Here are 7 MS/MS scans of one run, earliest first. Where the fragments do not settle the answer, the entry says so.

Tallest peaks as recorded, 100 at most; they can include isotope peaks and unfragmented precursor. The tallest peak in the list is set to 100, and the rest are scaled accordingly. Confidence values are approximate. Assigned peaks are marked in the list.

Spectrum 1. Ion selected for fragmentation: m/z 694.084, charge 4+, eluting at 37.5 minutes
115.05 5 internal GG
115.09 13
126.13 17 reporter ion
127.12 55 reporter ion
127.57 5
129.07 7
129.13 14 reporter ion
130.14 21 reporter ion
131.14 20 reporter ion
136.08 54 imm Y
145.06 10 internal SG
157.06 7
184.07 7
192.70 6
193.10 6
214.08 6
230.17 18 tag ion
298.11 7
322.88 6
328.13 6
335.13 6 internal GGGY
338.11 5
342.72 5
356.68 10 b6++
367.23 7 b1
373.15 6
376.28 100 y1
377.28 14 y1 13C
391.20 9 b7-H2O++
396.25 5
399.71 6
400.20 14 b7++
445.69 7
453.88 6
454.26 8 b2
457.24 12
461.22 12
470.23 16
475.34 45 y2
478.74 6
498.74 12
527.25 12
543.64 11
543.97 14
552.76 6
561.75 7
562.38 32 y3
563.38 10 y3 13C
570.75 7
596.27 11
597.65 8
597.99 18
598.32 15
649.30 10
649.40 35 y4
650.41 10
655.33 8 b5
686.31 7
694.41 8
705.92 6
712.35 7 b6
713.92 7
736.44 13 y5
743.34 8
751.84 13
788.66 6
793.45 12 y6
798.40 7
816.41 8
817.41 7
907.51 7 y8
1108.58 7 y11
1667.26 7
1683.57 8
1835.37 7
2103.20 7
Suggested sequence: (+229.16)-HSSGGGSRGGSSSGGGYGSGGGGSSSVK(+229.16) picked at isotope +1 - fairly high

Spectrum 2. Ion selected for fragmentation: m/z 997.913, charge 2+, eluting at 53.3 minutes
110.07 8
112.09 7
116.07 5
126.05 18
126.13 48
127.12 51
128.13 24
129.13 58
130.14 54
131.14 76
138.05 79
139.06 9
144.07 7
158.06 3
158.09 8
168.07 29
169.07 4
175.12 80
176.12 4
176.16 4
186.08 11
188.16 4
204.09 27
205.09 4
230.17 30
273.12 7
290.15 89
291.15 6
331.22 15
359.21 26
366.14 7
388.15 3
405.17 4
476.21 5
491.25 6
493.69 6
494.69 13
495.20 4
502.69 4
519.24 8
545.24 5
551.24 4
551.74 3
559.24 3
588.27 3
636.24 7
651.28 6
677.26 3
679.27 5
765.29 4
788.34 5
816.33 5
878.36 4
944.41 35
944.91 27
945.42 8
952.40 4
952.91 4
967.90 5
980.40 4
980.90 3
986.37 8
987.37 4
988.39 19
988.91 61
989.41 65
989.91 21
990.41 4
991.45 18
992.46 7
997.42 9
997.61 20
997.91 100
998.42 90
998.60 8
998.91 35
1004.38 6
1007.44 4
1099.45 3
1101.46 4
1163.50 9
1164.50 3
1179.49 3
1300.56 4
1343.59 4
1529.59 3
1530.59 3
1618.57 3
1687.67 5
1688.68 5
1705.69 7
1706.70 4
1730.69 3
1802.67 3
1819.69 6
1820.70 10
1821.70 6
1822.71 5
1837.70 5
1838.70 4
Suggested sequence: unassigned

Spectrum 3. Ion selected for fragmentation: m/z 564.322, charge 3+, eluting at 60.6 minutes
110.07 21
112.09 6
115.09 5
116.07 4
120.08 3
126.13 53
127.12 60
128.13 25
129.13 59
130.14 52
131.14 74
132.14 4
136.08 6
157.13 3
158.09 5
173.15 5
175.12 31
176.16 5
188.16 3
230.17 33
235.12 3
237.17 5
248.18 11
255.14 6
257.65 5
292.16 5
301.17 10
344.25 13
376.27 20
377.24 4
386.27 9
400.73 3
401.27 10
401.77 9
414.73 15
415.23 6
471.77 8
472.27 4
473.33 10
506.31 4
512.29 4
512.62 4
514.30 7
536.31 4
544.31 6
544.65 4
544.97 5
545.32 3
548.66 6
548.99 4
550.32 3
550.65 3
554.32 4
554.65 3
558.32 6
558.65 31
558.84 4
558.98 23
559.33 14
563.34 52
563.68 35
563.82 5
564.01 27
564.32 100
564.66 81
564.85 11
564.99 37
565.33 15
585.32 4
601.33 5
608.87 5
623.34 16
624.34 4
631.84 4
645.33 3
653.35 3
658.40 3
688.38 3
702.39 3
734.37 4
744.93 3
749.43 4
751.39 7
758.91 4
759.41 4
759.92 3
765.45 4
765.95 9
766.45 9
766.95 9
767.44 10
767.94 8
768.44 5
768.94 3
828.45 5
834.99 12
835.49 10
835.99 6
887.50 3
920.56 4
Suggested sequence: no reliable match

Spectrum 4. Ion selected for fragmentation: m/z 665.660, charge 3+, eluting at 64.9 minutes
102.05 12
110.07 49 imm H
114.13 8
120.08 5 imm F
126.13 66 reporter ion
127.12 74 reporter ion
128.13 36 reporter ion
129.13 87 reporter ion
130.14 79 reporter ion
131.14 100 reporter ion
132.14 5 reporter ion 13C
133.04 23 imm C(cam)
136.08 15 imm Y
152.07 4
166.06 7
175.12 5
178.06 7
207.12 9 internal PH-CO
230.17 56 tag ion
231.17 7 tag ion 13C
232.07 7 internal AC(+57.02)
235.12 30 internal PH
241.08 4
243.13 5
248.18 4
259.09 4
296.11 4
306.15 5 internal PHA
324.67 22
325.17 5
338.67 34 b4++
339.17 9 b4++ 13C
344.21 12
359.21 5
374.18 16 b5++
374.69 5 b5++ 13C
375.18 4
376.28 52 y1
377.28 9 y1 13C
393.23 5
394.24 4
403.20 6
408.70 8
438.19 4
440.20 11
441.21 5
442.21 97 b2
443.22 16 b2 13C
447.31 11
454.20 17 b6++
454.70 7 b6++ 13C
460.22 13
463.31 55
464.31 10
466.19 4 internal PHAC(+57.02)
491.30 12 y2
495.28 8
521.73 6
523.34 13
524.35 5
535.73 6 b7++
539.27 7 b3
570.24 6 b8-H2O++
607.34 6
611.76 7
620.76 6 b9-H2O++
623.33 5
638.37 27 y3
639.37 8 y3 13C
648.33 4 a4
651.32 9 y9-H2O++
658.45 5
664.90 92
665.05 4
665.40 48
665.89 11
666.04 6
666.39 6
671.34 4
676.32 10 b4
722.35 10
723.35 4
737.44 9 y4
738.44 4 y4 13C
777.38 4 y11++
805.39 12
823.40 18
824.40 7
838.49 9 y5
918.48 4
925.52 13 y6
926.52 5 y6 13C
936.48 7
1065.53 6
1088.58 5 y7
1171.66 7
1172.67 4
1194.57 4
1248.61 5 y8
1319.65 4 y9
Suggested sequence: (+229.16)-D(-18.01)DPHAC(+57.02)YSTVFDK(+229.16) - low / (+229.16)-DD(-18.01)PHAC(+57.02)YSTVFDK(+229.16) - low
Positional isomers that this scan does not fully resolve.

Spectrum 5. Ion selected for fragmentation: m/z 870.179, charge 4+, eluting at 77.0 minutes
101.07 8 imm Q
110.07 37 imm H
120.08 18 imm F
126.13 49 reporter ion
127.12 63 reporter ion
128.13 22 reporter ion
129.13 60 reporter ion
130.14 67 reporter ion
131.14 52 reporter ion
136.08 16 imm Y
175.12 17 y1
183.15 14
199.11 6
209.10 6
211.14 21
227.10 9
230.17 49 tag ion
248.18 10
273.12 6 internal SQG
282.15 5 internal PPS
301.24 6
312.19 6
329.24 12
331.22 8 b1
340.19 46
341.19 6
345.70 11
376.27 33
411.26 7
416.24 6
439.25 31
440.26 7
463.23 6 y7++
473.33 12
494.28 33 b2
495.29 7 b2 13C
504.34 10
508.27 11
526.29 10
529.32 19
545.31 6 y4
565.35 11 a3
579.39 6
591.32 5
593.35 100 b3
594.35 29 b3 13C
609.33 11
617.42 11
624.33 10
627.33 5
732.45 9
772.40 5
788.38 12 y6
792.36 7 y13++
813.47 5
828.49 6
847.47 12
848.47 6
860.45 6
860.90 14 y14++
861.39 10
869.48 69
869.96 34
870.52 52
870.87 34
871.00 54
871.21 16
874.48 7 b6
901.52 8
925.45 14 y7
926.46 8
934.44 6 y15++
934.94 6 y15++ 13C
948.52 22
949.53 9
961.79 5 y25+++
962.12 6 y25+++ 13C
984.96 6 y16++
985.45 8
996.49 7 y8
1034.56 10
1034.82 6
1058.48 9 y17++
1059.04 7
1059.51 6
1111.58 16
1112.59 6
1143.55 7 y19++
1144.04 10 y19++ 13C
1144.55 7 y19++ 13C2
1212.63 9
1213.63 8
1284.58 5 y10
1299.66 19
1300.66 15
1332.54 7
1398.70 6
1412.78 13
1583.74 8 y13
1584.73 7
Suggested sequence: (+229.16)-TYVPPSTSQGLFTFHADLC(+57.02)QAHNEELQR picked at isotope +2 - high

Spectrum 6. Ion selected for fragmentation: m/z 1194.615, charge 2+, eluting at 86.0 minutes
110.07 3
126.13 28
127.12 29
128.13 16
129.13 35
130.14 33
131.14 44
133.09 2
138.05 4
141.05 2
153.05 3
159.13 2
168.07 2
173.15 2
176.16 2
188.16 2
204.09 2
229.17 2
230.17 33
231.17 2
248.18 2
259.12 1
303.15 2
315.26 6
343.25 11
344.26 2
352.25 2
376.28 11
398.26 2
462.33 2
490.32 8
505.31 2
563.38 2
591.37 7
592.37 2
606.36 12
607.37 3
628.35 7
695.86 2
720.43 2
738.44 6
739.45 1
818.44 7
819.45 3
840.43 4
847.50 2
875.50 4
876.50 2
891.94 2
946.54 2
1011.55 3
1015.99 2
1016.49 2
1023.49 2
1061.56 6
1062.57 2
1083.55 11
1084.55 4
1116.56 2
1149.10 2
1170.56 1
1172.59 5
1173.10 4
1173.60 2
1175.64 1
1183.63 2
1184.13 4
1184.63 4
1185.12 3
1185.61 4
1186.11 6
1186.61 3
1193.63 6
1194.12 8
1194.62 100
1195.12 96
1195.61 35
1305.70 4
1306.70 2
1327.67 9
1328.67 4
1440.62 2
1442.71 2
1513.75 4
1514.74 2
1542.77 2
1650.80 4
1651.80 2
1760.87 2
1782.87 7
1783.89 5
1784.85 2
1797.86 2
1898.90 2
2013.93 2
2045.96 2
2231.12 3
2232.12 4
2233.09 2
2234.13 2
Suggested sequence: not identified

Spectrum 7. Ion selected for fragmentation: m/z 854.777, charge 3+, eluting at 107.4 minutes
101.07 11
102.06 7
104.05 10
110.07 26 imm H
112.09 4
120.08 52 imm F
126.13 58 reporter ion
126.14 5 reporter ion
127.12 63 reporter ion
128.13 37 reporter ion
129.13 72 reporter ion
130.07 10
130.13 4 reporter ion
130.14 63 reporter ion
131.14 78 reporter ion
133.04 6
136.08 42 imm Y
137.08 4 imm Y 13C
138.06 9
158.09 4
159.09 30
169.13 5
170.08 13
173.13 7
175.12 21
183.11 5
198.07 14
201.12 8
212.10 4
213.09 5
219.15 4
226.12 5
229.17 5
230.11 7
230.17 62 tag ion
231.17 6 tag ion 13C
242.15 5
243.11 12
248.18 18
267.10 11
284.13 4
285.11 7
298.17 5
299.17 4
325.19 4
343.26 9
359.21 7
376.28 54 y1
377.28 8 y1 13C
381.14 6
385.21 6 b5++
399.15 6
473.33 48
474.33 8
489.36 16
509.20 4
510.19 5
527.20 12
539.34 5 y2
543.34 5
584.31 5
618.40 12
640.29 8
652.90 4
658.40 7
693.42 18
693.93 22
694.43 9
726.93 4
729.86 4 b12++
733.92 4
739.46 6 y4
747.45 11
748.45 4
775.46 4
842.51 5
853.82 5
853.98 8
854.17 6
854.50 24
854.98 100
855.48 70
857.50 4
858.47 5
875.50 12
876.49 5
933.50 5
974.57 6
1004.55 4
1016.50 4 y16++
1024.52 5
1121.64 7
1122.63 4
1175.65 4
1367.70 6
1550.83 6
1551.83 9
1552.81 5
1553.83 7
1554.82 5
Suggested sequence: (+229.16)-VDSHTLASSN(+0.98)TDFAFSLYK(+229.16) - very low

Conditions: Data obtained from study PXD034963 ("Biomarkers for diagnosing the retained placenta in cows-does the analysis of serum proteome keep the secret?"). The origin of the sample is Bos taurus. The study asked whether the serum proteome of dairy cows reveals biomarkers of retained placenta. Serum collected 12-24 h after calving from 9 cows with retained placenta and 6 with physiologic puerperium was compared by TMT-labelled LC-MS/MS, with each run holding five samples plus a pooled internal standard. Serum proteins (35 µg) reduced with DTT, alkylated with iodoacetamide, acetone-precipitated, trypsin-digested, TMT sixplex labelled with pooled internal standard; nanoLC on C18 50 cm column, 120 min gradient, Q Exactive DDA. Recorded for this sample: material: serum; time: 12-24 h after calving; mixed groups: retained placenta and physiologic puerperium samples plus pooled internal standard. The digest was prepared with trypsin. Mass spectrometer: Q Exactive.